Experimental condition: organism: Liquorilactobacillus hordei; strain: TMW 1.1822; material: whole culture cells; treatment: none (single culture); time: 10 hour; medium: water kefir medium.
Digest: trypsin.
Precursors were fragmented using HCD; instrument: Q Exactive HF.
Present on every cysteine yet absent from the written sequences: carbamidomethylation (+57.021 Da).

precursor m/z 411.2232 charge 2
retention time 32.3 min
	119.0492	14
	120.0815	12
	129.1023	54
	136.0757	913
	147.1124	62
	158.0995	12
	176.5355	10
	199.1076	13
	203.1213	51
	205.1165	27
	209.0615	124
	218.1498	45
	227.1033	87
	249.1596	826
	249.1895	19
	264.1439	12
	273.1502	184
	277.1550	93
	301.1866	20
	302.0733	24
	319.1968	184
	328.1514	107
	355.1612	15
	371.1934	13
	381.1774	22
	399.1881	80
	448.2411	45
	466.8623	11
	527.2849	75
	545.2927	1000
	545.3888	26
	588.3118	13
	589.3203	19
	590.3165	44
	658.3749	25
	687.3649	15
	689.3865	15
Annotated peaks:
| m/z | ion |
|---|---|
| 147.1124 | y1 |
| 218.1498 | y2 |
| 319.1968 | y3 |
| 448.2411 | y4 |
| 545.2927 | y5 |
| 273.1502 | y5^2 |
| 658.3749 | y6 |
| 277.1550 | b2 |
| 129.1023 | y1-H2O |
| 301.1866 | y3-H2O |
| 527.2849 | y5-H2O |
| 264.1439 | y5-H2O^2 |
| 249.1596 | a2 |
| 199.1076 | int. PE-CO |
| 227.1033 | int. PE |
| 328.1514 | int. PET |
| 399.1881 | int. PETA |
| 136.0757 | imm Y |
Suggested sequence: YLPETAK (high)
Modifications: none; Elemental formula: C38H60N8O12; Monoisotopic mass: 820.4331 Da; Backbone bonds with an ion: 6 of 6; Protein match: Pyruvate oxidase (BSQ49_08970, A0A3S6QQI6); Species: Liquorilactobacillus hordei; Stretches of unproven order: none